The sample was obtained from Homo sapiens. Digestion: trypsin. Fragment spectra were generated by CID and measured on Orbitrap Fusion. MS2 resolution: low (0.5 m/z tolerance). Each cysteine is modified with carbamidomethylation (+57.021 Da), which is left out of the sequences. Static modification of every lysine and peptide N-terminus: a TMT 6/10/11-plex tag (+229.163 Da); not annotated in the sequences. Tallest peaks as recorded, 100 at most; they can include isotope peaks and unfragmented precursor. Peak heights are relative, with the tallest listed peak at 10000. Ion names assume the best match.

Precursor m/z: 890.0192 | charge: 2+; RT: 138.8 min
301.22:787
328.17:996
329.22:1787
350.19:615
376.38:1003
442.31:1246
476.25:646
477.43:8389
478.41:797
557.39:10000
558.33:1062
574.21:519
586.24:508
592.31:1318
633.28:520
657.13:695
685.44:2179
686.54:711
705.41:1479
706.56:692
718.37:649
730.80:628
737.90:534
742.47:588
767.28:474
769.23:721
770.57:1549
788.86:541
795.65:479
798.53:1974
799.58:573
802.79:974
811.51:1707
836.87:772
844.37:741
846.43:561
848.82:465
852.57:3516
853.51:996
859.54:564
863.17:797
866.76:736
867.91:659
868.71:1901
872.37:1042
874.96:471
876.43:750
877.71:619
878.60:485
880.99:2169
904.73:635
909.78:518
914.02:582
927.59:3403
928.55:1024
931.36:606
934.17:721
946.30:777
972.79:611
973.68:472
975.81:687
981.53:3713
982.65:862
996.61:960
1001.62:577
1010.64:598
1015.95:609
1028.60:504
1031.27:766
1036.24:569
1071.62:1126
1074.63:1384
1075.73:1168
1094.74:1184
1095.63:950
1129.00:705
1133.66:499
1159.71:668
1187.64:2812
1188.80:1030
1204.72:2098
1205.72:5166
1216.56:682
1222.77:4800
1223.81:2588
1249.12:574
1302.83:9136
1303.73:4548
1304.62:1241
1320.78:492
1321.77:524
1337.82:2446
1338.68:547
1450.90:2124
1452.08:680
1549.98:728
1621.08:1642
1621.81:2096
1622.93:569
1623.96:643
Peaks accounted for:
- a1, 301.22
- b1, 329.22
- y1, 376.38
- b2, 442.31
- y2, 477.43
- y2 iso1, 478.41
- b3, 557.39
- b3 iso1, 558.33
- y3, 592.31
- b4, 685.44
- b4 iso1, 686.54
- y4, 705.41
- y4 iso1, 706.56
- a5, 770.57
- b5, 798.53
- b5 iso1, 799.58
- y5, 852.57
- y5 iso1, 853.51
- prec-18^2, 880.99
- b6, 927.59
- b6 iso1, 928.55
- y6, 981.53
- y6 iso1, 982.65
- b7, 1074.63
- b7 iso1, 1075.73
- y7, 1094.74
- y7 iso1, 1095.63
- a8, 1159.71
- b8, 1187.64
- b8 iso1, 1188.80
- y8-18, 1204.72
- y8-17, 1205.72
- y8, 1222.77
- y8 iso1, 1223.81
- b9, 1302.83
- b9 iso1, 1303.73
- y9-17, 1320.78
- y9, 1337.82
- y9 iso1, 1338.68
- y10, 1450.90
- y10 iso1, 1452.08
Proposed sequence: VLDQIEFLDTK
How sure: 99%
Other possibilities: -
Molecular formula: C76[13C]8H137N15[15N]2O24 | Explained intensity: 69% | Cleavages seen: 10 of 10 | Taxon: Homo sapiens | Observed mass: 1778.024 Da | Order not fixed by the main ion series: none